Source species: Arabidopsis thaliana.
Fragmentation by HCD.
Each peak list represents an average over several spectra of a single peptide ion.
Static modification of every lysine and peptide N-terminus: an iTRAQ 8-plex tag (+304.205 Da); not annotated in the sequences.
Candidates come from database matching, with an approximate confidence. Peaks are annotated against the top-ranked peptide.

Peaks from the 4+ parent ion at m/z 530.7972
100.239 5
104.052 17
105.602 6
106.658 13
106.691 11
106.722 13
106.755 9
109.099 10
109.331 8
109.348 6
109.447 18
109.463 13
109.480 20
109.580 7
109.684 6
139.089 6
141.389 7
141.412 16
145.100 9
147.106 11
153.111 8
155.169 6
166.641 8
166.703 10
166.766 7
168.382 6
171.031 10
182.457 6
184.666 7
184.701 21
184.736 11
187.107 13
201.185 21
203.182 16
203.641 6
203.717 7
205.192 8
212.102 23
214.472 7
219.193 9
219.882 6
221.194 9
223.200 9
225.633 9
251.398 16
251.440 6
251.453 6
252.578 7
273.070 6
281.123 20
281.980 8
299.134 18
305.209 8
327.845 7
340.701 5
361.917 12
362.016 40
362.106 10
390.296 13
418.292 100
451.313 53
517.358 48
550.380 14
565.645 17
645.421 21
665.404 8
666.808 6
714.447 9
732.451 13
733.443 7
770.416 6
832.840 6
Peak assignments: 451.313 (y1) | 550.380 (y2) | 665.404 (y3) | 418.292 (b1) | 517.358 (b2) | 645.421 (b3) | 732.451 (b4) | 390.296 (a1) | 281.123 (int. SPN-H2O) | 299.134 (int. SPN) | 104.052 (immonium M) | 305.209 (tag ion) | 733.443 (b4 13C)
Hits:
* LVQSPNSFFMDVK, probability 99%
Elemental formula: C83[13C]14H154N22[15N]2O26S
Monoisotopic mass: 2119.1597 Da
Matched intensity: 36%
Order not fixed by the main ion series: P5-M10